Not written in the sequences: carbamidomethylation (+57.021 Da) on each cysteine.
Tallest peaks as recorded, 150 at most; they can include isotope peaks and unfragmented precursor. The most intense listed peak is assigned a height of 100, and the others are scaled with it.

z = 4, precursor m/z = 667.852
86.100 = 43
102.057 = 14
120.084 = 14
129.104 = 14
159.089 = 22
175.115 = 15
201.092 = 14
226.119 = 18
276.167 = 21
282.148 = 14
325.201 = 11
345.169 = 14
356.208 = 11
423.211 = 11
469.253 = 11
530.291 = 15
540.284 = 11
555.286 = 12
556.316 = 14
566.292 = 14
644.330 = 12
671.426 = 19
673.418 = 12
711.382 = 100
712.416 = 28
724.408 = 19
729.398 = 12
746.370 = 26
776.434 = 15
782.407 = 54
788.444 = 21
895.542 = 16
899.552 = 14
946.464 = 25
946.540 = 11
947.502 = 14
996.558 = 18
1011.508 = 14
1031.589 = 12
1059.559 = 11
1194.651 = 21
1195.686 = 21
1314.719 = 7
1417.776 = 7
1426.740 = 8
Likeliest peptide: FGEGLLEAELAALCPTTLAPYYLR [highly likely, 90%]
Elemental formula: C123H190N28O36S
Backbone bonds with an ion: 7 of 23
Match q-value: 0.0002
Protein match: Heat shock protein beta-6 (HSPB6, O14558)
Protein positions: 33-56
Organism: Homo sapiens
Order taken from the database: F1-E7, A8-E9, L10-L13, P15-T16, T17-L18, P20-R24
Peak annotations: [(711.38, "y5"), (746.37, "b7"), (782.41, "y6"), (946.46, "b9"), (996.56, "y8"), (1194.65, "y10"), (1314.72, "b13")]

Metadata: Sample from Homo sapiens. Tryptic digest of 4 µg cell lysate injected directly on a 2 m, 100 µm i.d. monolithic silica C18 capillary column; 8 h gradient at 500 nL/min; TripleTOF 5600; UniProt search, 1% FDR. The protease used was trypsin. The instrument used was TripleTOF 5600.